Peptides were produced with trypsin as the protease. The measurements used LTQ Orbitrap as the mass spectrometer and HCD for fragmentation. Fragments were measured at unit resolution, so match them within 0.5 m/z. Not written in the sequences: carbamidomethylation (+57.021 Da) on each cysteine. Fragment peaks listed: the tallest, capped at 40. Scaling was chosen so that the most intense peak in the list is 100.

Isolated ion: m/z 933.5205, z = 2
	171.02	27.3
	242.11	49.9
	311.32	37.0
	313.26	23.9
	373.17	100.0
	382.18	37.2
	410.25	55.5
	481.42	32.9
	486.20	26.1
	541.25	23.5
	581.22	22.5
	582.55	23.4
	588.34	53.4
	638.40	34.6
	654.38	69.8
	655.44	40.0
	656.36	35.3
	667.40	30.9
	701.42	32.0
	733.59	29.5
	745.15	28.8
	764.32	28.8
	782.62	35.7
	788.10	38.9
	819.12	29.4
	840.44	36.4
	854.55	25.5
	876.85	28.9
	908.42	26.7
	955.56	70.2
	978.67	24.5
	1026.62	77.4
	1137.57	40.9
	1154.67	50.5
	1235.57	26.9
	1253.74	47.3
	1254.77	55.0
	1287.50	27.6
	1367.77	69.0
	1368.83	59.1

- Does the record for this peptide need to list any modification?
  The answer is no.

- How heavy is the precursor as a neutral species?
  Subtract 1.00728 from the m/z and multiply the result by 2: 1865.026 Da.

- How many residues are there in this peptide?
  It has 19 residues.

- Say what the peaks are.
  171.02 -> b2, 242.11 -> b3, 313.26 -> b4, 373.17 -> y3, 382.18 -> b5-H2O, 486.20 -> y4, 654.38 -> y6, 840.44 -> b9, 854.55 -> y8, 955.56 -> y9, 1026.62 -> y10, 1154.67 -> y11, 1253.74 -> y12, 1367.77 -> y13, 1368.83 -> y13 M+1

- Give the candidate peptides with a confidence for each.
  VAAASVNVQATVTPALPEK (prob. 0.99)

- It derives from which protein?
  Vitellogenin 4 precursor (vtg4, A0A8M1NAN4), residues 809 to 827.

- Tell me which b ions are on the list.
  b2, b3, b4 and b9.